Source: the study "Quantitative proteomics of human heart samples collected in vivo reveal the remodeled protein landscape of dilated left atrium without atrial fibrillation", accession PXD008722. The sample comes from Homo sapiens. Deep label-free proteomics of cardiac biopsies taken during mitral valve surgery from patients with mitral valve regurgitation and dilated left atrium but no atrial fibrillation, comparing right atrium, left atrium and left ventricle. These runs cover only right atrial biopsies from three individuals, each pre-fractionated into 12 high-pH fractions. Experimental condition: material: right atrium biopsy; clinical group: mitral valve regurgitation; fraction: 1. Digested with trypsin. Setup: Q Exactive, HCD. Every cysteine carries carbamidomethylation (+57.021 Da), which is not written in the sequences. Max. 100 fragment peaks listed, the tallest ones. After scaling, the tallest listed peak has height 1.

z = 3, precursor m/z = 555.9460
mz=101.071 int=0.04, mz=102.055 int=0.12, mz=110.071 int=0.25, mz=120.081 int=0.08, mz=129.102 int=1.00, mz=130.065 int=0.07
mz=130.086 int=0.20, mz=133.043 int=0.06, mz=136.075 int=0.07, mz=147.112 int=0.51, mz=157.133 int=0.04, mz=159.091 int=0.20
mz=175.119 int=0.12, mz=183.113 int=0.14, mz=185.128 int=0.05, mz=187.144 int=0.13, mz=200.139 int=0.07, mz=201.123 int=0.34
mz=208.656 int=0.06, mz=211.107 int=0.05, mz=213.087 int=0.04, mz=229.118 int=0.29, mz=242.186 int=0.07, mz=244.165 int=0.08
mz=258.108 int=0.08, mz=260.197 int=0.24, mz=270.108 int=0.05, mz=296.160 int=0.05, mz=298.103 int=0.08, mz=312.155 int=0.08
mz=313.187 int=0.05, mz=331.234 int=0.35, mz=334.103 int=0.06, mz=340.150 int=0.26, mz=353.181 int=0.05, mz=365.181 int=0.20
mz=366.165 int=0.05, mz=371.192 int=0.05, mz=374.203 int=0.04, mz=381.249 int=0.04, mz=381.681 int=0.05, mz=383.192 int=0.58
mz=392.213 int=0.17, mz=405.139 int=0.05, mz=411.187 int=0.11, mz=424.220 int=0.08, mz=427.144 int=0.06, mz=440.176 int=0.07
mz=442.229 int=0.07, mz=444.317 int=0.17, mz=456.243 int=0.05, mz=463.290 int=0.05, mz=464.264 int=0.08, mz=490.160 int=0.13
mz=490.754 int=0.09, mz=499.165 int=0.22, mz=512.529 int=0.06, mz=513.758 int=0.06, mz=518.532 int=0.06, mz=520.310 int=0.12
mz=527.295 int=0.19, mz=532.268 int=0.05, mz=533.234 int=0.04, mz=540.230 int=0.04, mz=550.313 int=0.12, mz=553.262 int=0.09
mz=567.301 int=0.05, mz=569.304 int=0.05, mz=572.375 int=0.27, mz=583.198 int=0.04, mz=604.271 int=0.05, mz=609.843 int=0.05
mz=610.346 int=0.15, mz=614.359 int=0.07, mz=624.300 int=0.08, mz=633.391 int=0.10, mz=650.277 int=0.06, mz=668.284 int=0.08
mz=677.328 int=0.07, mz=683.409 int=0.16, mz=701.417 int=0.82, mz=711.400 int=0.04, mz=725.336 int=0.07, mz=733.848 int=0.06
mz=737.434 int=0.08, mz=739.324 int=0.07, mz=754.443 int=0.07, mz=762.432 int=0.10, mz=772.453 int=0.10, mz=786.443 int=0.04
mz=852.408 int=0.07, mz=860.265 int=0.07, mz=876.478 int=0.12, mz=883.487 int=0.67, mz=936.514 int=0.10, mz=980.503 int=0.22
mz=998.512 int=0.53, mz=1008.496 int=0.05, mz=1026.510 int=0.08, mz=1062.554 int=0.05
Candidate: AKW(+31.99)DAWNELKGTSK - highly likely
Formula: C74H112N20O24
Precursor mass error: +0.2 ppm
From protein: Acyl-CoA-binding protein (DBI, P07108)
Residues: 54-67
Order not shown by the fragments: W3-D4, G11-S13
Annotation:
102.06,E immonium
129.10,y1-H2O
130.09,y1-NH3
147.11,y1
159.09,W immonium
183.11,b2-NH3
200.14,b2
374.20,y4-H2O
392.21,y4
520.31,y5
532.27,y13³⁺
533.23,b4
567.30,y10²⁺
604.27,b5
633.39,y6
725.34,y12-NH3²⁺
733.85,y12²⁺
762.43,y7
876.48,y8
1062.55,y9